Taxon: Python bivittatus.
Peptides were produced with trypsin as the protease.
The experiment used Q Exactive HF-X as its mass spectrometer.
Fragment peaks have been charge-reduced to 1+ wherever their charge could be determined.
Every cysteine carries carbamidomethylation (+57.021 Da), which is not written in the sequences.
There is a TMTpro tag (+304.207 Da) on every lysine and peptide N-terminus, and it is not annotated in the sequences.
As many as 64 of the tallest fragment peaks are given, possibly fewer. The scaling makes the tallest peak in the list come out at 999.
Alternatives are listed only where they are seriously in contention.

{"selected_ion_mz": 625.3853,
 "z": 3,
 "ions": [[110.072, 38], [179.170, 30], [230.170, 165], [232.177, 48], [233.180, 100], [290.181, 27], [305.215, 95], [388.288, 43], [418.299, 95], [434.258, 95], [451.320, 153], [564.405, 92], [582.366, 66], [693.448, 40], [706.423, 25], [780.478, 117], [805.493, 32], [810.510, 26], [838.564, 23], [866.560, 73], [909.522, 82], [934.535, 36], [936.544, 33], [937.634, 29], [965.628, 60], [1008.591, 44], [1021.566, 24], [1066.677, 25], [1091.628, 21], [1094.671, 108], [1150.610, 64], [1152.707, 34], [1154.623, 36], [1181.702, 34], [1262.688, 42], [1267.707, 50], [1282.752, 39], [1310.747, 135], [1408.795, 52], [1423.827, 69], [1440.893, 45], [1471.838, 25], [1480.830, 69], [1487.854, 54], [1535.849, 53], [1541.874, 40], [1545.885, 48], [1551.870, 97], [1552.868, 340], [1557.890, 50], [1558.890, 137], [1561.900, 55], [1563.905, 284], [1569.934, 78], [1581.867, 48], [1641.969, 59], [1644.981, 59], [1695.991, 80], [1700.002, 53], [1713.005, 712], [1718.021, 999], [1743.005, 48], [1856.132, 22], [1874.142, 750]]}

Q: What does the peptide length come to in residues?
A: A total of 8 residues.

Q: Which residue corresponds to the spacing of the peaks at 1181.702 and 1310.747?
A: The peaks are 129.045 apart, matching glutamate (E) with residue mass 129.043.

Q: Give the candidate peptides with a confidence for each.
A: EKVESELK
P(correct): 0.99

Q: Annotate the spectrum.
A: p+ at 1874.142, y1+ at 451.320, b6+ at 1310.747, y4+ at 780.478, b4+ at 1094.671, tag ion at 305.215, b1+ at 434.258, y2+ at 564.405, y5+ at 909.522, b2+ at 866.560, b7+ at 1423.827, b3+ at 965.628, y7+ at 1440.893, y6+ at 1008.591, y3+ at 693.448, a6+ at 1282.752, b5+ at 1181.702, a3+ at 937.634, a4+ at 1066.677, a2+ at 838.564

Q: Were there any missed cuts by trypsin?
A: 1, on the C-terminal side of K2.

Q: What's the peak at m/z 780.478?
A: Peak at m/z 780.478, assigned y4+: the last 4 residues (SELK), charge 1+.